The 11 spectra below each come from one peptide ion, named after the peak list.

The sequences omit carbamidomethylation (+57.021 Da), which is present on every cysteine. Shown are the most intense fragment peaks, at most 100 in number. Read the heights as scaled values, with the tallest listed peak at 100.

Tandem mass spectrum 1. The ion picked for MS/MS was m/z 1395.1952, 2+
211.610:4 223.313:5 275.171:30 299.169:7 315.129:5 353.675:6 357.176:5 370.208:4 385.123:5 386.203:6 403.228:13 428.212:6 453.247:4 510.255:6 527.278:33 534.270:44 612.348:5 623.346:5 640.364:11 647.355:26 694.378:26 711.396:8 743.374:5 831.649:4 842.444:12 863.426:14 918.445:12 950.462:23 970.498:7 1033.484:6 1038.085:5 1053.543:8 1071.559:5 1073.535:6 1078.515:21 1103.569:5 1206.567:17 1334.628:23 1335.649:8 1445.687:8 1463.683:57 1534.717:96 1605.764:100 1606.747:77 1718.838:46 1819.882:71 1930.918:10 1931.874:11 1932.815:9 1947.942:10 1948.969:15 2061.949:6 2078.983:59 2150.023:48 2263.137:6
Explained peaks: y3 275.171; y4 403.228; y5 534.270; y6 647.355; y8 863.426; y9 950.462; y10 1078.515; y11 1206.567; y12 1334.628; y13 1463.683; y14 1534.717; y15 1605.764; y16 1718.838; y17 1819.882; y18 1947.942; y19 2078.983; y20 2150.023; y21 2263.137; b5 527.278; b6 640.364; b7 711.396; b8 842.444; b9 970.498; b10 1071.559; y4-NH3 386.203; y13-H2O 1445.687; y18-NH3 1930.918; y19-NH3 2061.949; b5-NH3 510.255; b6-NH3 623.346; b7-NH3 694.378; b10-H2O 1053.543; int(NAL) 299.169; int(ENA) 315.129; int(LEN) 357.176; int(NALA) 370.208; int(LENA) 428.212
Possible sequences:
1. VLENALAMQTIAAEQQQSSEIMQGAK - 99%
Calculated monoisotopic mass: 2788.3735 Da; Precursor mass error: +0.8 ppm

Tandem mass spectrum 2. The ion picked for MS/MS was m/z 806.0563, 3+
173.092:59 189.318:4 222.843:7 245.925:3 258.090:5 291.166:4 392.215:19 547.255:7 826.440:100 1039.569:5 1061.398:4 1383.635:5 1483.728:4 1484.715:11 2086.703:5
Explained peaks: y3 291.166; y4 392.215; y8 826.440; y10 1039.569; y14 1483.728; b2 173.092; b6 547.255
Possible sequences:
1. TAVGSMVTWTNNDNVPHTVTSGK - 90%
Calculated monoisotopic mass: 2415.1489 Da; Precursor mass error: -0.7 ppm

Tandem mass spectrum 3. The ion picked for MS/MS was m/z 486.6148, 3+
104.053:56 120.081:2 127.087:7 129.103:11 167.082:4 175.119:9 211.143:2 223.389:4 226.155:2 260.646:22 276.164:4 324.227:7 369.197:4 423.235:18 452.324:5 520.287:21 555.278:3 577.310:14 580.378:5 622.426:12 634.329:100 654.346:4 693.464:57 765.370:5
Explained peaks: y1 175.119; y2 276.164; y3 423.235; y4 520.287; y4 2+ 260.646; y5 577.310; y6 634.329; y7 765.370; b2 226.155; b4 452.324; b6 622.426; b7 693.464; int(PI) 211.143; int(PIL) 324.227; immonium M 104.053; immonium F 120.081
Possible sequences:
1. KPILIGAMGGPFTR - 99%
Calculated monoisotopic mass: 1456.8224 Da; Precursor mass error: +0.1 ppm

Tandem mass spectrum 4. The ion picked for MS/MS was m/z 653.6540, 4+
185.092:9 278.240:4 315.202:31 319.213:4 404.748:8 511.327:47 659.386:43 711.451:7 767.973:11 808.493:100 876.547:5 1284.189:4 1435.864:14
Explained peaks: y3 315.202; y5 511.327; y7 711.451; y8 808.493; y8 2+ 404.748; b5 659.386; b12 1435.864; b13 2+ 767.973; int(PS) 185.092
Possible sequences:
1. FIRIEPPKDLLIVVAVPSIPVPAK - 90%
Calculated monoisotopic mass: 2610.5877 Da; Precursor mass error: -0.3 ppm

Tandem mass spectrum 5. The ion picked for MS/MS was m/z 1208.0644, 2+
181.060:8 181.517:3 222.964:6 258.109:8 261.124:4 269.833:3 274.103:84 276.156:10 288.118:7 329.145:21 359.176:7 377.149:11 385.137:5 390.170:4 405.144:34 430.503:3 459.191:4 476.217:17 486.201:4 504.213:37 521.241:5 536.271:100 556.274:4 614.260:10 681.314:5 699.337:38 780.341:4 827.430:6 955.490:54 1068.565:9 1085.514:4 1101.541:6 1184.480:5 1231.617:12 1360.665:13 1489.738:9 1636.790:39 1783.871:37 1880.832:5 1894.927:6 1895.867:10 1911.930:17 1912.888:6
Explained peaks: y2 276.156; y4 536.271; y5 699.337; y6 827.430; y8 955.490; y9 1068.565; y10 1231.617; y11 1360.665; y12 1489.738; y13 1636.790; y14 1783.871; y15 1911.930; b3 274.103; b4 405.144; b5 504.213; b10 1184.480; y5-H2O 681.314; b5-H2O 486.201; b6-H2O 614.260; a4 377.149; a5 476.217; int(YP) 261.124; int(MVQ) 359.176
Possible sequences:
1. TGDMVQFFEEYLGAKYPYEK - 99%
Calculated monoisotopic mass: 2414.1141 Da; Precursor mass error: +0.1 ppm

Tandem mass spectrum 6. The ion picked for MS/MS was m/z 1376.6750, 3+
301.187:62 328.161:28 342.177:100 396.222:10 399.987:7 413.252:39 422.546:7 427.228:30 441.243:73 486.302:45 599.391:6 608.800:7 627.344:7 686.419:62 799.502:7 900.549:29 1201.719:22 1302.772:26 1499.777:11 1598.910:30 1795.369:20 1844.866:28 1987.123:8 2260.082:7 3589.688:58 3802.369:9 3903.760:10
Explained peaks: y3 301.187; y5 486.302; y6 599.391; y7 686.419; y8 799.502; y9 900.549; y12 1201.719; y13 1302.772; y16 1598.910; b3 342.177; b4 441.243; b6 627.344; a4 413.252; int(NNV) 328.161; int(NNVV) 427.228
Possible sequences:
1. INNVVSMSDGDQVEFKYTDNGESPAQTSTITISIGKPGK - 90%
Calculated monoisotopic mass: 4127.0005 Da; Precursor mass error: +0.7 ppm

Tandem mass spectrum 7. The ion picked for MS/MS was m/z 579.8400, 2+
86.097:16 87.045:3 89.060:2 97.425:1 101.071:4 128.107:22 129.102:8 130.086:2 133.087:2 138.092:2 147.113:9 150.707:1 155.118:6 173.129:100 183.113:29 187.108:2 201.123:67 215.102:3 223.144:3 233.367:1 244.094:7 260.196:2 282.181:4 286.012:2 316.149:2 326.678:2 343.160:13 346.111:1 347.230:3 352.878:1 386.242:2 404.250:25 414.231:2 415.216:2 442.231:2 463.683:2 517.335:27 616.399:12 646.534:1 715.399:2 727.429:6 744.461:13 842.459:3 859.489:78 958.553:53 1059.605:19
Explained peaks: y1 147.113; y2 260.196; y3 347.230; y4 404.250; y5 517.335; y6 616.399; y7 744.461; y8 859.489; y9 958.553; y10 1059.605; b2 201.123; b4 415.216; y1-H2O 129.102; y1-NH3 130.086; y4-H2O 386.242; y7-NH3 727.429; y8-NH3 842.459; b2-H2O 183.113; b3-H2O 282.181; a2 173.129; int(VD-CO) 187.108; int(VD) 215.102; int(DQ) 244.094; int(TVD) 316.149; int(VDQ) 343.160; int(VDQV) 442.231; immonium L/I 86.097; immonium Q 101.071
Possible sequences:
1. VTVDQVLGSLK - 99%
Calculated monoisotopic mass: 1157.6656 Da; Precursor mass error: -0.1 ppm

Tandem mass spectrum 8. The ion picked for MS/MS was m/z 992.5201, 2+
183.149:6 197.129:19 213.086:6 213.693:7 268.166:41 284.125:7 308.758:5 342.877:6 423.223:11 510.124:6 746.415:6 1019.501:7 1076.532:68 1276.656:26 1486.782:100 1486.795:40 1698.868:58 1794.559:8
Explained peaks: y6 746.415; y9 1019.501; y10 1076.532; y12 1276.656; y14 1486.782; y16 1698.868; b2-H2O 197.129; b3-H2O 268.166; int(PD) 213.086; int(APD) 284.125; int(PDPL) 423.223
Possible sequences:
1. ITAPDPLSIGGTDNSLREK - 90%
Calculated monoisotopic mass: 1983.0273 Da; Precursor mass error: -0.8 ppm

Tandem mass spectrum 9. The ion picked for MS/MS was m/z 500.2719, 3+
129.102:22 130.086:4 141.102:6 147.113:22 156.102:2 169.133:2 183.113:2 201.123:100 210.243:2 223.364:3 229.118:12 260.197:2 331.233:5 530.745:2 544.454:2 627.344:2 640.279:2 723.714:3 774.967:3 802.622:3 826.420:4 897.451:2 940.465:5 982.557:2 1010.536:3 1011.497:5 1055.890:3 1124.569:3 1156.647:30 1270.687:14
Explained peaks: y1 147.113; y2 260.197; y3 331.233; y10 1156.647; y11 1270.687; b2 229.118; y1-H2O 129.102; y1-NH3 130.086; a2 201.123
Possible sequences:
1. DINPVFRNPDALK - 90%
Calculated monoisotopic mass: 1497.7940 Da; Precursor mass error: -0.1 ppm

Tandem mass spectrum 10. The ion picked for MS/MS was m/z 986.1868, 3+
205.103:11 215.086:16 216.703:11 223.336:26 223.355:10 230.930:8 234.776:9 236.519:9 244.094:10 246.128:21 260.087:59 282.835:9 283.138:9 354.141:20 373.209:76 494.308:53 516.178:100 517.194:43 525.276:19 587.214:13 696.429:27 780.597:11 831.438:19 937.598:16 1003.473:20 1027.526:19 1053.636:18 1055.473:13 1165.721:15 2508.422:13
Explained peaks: y3 373.209; y6 696.429; y8 937.598; y10 1165.721; b3 354.141; b9 1055.473
Possible sequences:
1. DTHYVQDPVFQSNFLLDLKPLLPEK - 90%
Calculated monoisotopic mass: 2955.5382 Da; Precursor mass error: +0.1 ppm

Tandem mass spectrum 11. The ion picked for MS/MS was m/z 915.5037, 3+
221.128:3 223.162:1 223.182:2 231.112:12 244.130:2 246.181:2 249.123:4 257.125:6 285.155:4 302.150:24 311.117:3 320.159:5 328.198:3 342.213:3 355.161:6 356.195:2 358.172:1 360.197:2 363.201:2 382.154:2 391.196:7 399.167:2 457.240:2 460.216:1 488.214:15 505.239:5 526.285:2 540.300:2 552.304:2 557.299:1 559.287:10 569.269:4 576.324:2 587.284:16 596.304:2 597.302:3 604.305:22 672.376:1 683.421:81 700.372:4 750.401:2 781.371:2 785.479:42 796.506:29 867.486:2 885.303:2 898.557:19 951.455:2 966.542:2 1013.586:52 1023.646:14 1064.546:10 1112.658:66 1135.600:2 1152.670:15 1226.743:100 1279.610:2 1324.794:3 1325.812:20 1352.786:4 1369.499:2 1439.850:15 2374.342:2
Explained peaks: y3 360.197; y6 683.421; y6 2+ 342.213; y7 796.506; y9 1023.646; y10 1152.670; y12 1352.786; b5 597.302; b8 951.455; b9 1064.546; b11 1279.610; int(PEQ) 355.161; int(QLQS) 457.240; int(PEQLQ) 596.304
Possible sequences:
1. FKGYTPEQLQSLSIENLLPLLNAR - 90%
Calculated monoisotopic mass: 2743.4909 Da; Precursor mass error: -0.6 ppm

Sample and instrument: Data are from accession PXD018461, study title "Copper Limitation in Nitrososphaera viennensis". Sample from Nitrososphaera viennensis EN76. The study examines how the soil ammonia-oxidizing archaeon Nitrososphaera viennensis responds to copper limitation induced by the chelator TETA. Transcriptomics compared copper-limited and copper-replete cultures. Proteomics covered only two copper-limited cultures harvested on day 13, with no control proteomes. Peptides were produced with trypsin as the protease. Recorded on Q Exactive Plus. Where isotope peaks gave a fragment's charge, it was converted to its singly charged m/z.